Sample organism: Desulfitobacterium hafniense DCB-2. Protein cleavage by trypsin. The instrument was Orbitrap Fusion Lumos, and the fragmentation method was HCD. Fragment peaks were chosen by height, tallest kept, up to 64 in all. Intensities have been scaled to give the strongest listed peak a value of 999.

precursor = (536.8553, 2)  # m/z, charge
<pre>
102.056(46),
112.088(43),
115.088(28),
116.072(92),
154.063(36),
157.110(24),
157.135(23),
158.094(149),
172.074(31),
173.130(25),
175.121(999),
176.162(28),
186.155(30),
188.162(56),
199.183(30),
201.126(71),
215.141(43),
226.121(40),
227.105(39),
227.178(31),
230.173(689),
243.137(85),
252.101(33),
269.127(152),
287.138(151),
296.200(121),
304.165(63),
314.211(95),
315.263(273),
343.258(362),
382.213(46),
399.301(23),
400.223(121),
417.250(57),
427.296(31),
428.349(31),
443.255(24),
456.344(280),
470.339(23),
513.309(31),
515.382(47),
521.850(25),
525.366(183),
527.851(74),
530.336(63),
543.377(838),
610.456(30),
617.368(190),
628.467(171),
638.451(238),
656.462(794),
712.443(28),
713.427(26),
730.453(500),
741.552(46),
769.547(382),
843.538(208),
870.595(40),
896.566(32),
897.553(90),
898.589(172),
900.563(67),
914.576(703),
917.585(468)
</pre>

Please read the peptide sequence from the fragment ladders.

In neutral form, the 2+ precursor at m/z 536.8553 has a mass of 1071.696 Da.

y ions, from the C-terminus, starting at water plus a proton (19.018):
y1 175.121: +156.103 = R
y2 304.165: +129.044 = E
y3 417.250: +113.085 = L/I
y4 530.336: +113.086 = L/I
y5 617.368: +87.032 = S
y6 730.453: +113.085 = L/I
What remains between the final y ion and the whole peptide (MH+)? 342.25 = L/I with the terminal +229.16

b ions read from the N-terminal end; the starting point is a proton (1.007):
b1 343.258: +342.251 = L/I with the terminal +229.16
b2 456.344: +113.086 = L/I
b3 543.377: +87.033 = S
b4 656.462: +113.085 = L/I
b5 769.547: +113.085 = L/I
b6 898.589: +129.042 = E
The whole peptide (MH+ - H2O) lies 156.10 above the last b ion, matching R

The spectrum matches [TMT6plex]-ILSLLER, whose calculated mass is 1071.685 Da. The masses do not tell L from I, so that choice is not read from the ladders.

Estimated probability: 99%
Interpreted peaks: 175.121 (y1); 304.165 (y2); 417.250 (y3); 530.336 (y4); 617.368 (y5); 730.453 (y6); 343.258 (b1); 456.344 (b2); 543.377 (b3); 656.462 (b4); 769.547 (b5); 898.589 (b6); 157.110 (y1-H2O); 158.094 (y1-NH3); 287.138 (y2-NH3); 400.223 (y3-NH3); 513.309 (y4-NH3); 712.443 (y6-H2O); 713.427 (y6-NH3); 525.366 (b3-H2O); 638.451 (b4-H2O); 315.263 (a1); 428.349 (a2); 515.382 (a3); 628.467 (a4); 741.552 (a5); 870.595 (a6); 527.851 (precursor-H2O²⁺); 173.130 (internal LS-CO); 199.183 (internal LL-CO); 201.126 (internal LS); 215.141 (internal LE-CO); 227.178 (internal LL); 243.137 (internal LE); 296.200 (internal LSL-H2O); 314.211 (internal LSL); 427.296 (internal LSLL); 443.255 (internal SLLE); 102.056 (immonium E); 112.088 (immonium R-NH3); 230.173 (tag ion)